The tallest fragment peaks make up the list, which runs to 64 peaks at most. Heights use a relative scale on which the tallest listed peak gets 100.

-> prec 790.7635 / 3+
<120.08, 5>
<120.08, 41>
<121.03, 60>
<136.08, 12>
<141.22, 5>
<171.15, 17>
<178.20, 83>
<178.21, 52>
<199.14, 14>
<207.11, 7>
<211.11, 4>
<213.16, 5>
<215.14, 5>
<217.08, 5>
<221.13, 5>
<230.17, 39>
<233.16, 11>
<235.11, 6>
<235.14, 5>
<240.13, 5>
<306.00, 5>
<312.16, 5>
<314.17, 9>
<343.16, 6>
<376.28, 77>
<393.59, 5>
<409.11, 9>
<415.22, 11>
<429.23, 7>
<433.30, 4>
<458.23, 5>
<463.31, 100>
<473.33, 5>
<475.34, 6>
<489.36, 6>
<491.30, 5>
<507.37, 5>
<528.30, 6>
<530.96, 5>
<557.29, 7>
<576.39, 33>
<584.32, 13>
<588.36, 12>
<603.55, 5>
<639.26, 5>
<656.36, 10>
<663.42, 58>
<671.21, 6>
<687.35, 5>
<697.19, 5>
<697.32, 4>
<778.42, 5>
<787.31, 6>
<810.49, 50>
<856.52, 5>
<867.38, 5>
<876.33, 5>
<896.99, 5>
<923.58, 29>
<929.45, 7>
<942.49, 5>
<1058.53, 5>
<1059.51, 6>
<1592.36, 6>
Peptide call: VVDTLGAGDTFNASVIFSLSK(tmt) - 99%
Formula: C104[13C]4H173N24[15N]O34
Calculated monoisotopic mass: 2369.2681 Da
Error: +0.2 ppm
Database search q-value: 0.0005
Species: Mus musculus
Order not fixed by the main ion series: G6-A7, G8-T10, F11-V15
Marked peaks: y(1) (376.28); y(2) (463.31); y(3) (576.39); y(4) (663.42); y(5) (810.49); y(6) (923.58); b(2) (199.14); b(3) (314.17); b(4) (415.22); b(5) (528.30); b(7) (656.36); b(10) (929.45); a(2) (171.15); FS-CO internal (207.11); VI internal (213.16); TL internal (215.14); DT internal (217.08); FS internal (235.11); VDTL internal (429.23); immonium F (120.08); tag ion (230.17)

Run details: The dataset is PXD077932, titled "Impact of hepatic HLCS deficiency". Sampled organism(s): Mus musculus. Sample details: run type: fraction series; material: liver; genotype: Hlcs floxed; time: 24 h fasted; tmt mix: eGFP-injected control and iCre-injected Hlcs liver knockout; fraction: 9. Protein digestion was performed with trypsin. MS instrument: Orbitrap Fusion Lumos | fragmentation: HCD.